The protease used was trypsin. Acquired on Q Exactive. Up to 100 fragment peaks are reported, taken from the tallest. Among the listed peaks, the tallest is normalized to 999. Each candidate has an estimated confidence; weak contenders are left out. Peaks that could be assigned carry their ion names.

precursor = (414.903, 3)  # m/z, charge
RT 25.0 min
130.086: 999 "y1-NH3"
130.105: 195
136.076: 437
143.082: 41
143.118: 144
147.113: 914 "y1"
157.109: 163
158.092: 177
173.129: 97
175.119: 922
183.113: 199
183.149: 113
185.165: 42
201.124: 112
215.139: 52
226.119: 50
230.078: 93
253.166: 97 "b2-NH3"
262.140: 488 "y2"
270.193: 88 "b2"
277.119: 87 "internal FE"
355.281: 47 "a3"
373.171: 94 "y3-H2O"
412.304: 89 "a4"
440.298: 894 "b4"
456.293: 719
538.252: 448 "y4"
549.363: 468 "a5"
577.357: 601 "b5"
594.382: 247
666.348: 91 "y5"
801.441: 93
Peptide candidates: {"RLIGHKFEDK": "high"}
Mods: none
Calculated monoisotopic mass: 1241.6881 Da
Intensity explained: 58%
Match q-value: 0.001
Precursor neutral mass: 1241.687 Da
Residues whose order the peaks leave open: R1-L2, I3-G4, F7-E8